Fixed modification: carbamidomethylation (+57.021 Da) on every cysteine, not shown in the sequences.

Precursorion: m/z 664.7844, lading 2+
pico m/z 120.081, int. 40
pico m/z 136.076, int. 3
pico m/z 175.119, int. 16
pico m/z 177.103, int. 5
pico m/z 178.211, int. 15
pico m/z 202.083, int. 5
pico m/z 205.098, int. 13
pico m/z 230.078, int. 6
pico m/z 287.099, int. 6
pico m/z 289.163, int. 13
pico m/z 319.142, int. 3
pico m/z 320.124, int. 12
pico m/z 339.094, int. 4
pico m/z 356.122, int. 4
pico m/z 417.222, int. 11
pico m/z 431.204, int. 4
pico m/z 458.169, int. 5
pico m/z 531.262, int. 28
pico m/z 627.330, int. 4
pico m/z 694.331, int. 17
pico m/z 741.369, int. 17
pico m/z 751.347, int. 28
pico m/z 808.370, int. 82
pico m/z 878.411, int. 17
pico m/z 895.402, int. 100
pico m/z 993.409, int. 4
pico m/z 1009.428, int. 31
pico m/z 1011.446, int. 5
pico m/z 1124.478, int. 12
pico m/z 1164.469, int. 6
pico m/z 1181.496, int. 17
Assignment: FGNN[Deamidated]SGGYNQNR (medium); or FGN[Deamidated]NSGGYNQNR (very low)
The fragments leave the site open.
Protein match: 5'-3' exoribonuclease (LOC113504793, A0A7E5WQL7)
Protein positions: 905-916
Fragment assignments, taking the likeliest candidate:
120.081	immonium F
136.076	immonium Y
175.119	y1
177.103	a2
202.083	internal SGG
205.098	b2
230.078	internal NN[Deamidated]
287.099	internal GNN[Deamidated]
289.163	y2
319.142	b3
417.222	y3
531.262	y4
694.331	y5
751.347	y6
808.370	y7
895.402	y8
993.409	y9-NH3
1124.478	y10
1164.469	y11-NH3
1181.496	y11

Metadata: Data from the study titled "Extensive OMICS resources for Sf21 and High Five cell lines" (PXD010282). The study's record names Spodoptera frugiperda and Trichoplusia ni. Conditions of this sample: strain: High Five; material: cells; extract: tryptic peptides, high pH reversed-phase prefractionated; method: MaxQuant Andromeda peak list, HCD FTMS. Digestion of the proteins employed trypsin. Charge deconvolution was applied to those fragments whose charge was readable.